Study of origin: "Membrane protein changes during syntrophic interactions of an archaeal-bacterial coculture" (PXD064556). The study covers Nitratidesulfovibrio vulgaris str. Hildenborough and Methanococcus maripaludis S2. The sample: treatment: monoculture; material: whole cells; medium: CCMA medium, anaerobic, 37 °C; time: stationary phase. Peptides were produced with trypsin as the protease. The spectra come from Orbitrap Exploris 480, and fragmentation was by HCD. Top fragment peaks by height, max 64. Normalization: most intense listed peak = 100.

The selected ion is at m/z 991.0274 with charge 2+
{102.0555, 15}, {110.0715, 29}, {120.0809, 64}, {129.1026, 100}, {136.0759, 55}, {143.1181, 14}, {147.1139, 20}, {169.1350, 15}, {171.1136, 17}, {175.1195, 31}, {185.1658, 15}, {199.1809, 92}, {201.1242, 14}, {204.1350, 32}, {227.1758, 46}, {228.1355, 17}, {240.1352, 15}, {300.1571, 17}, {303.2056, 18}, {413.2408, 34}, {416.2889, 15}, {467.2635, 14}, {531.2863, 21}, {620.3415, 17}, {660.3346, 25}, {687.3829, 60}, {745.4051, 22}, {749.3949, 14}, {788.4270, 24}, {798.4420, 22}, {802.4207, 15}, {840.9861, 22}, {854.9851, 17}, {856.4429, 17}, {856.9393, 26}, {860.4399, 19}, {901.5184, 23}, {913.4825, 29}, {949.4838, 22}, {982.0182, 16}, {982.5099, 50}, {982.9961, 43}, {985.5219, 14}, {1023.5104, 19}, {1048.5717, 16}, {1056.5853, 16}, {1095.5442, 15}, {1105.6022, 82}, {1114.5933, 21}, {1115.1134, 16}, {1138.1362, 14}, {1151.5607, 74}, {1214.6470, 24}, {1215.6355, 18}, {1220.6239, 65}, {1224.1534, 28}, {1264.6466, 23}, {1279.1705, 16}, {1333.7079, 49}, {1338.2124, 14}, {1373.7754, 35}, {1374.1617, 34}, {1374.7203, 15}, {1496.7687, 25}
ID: VGINTYLDGFLKEENIR
ID confidence: 99%
Modifications: none
Elemental formula: C89H141N23O28
Mass error: +4.3 ppm
Bonds covered: 11 of 16
Explained peaks:
* 175.1195 = y1
* 531.2863 = y4
* 660.3346 = y5
* 788.4270 = y6
* 901.5184 = y7
* 1048.5717 = y8
* 1105.6022 = y9
* 1220.6239 = y10
* 1333.7079 = y11
* 1496.7687 = y12
* 856.4429 = y14^2
* 467.2635 = b5-H2O
* 129.1026 = a2
* 982.0182 = precursor-H2O^2
* 982.5099 = precursor-NH3^2
* 102.0555 = immonium E
* 120.0809 = immonium F
* 136.0759 = immonium Y
* 856.9393 = y14^2 isotope
Likely co-fragmented peptide: IIADLGDEKRQIVSGLIGAYDAEELVGK, 3+, precursor 991.54. Ions: y1 147.1139, y2 204.1350, b2 227.1758, y3 303.2056, b4 413.2408, y4 416.2889, y7 745.4051, y8 860.4399, y11 1151.5607, y12 1264.6466